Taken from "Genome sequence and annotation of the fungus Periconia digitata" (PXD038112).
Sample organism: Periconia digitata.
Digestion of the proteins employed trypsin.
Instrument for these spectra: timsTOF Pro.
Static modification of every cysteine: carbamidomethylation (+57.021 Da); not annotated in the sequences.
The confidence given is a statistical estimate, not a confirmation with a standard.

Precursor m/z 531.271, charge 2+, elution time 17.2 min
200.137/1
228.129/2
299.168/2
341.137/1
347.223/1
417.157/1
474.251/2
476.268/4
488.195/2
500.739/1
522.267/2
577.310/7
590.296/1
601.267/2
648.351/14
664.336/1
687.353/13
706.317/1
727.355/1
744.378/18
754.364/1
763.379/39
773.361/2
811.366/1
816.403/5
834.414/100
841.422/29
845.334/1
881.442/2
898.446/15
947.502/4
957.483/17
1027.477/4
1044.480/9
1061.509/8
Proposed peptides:
* NLADATELSK (0.99)
Modified residues: none
Molecular formula: C44H76N12O18
Share of listed intensity explained: 59%
Protein: PH domain-containing protein (PDIGIT_LOCUS1095, A0A9W4U303)
Residues: 157-166
Taxon: Periconia digitata
What each peak is: [(200.137, "a(2)"), (228.129, "b(2)"), (299.168, "b(3)"), (347.223, "y(3)"), (417.157, "internal DATE"), (474.251, "y(9)++"), (476.268, "y(4)"), (522.267, "prec-H2O++"), (577.310, "y(5)"), (648.351, "y(6)"), (763.379, "y(7)"), (811.366, "b(8)-NH3"), (816.403, "y(8)-H2O"), (834.414, "y(8)"), (947.502, "y(9)")]